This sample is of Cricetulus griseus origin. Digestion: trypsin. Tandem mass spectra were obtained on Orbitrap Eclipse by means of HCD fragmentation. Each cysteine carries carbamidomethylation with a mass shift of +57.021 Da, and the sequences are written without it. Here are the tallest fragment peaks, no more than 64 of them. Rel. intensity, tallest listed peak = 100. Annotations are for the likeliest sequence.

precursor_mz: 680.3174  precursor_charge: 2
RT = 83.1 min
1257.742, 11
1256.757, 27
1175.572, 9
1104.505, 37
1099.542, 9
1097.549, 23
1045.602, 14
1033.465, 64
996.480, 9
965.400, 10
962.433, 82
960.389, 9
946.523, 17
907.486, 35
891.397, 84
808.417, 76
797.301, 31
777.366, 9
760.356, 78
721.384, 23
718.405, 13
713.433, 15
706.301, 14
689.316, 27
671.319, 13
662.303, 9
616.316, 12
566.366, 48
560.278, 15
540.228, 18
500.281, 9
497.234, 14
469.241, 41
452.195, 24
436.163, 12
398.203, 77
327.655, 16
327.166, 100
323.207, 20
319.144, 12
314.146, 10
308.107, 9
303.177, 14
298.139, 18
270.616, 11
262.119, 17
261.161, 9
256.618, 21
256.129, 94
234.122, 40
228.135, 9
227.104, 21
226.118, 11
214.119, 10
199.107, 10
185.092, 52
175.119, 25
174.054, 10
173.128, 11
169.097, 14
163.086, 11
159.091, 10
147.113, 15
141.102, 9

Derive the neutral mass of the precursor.
The value is 1358.620 Da, the product of (m/z − 1.00728) and 2.

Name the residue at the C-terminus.
R, that is, arginine.

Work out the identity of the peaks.
175.119: y1 +R | 303.177: y3 +GA | 560.278: y5 +QE | 689.316: y6 +E | 760.356: y7 +A | 891.397: y8 +M | 962.433: y9 +A | 1033.465: y10 +A | 1104.505: y11 +A | 185.092: b2 +[+42.0106]-AA | 256.129: b3 +A | 327.166: b4 +A | 398.203: b5 +A | 469.241: b6 +A | 671.319: b8 +MA | 228.135: a3 | 214.119: int AAA

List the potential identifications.
- [+42.0106]-AAAAAAMAEQEGAR, high

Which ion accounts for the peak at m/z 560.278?
It is y5 at m/z 560.278: the last 5 residues (QEGAR), charge 1+.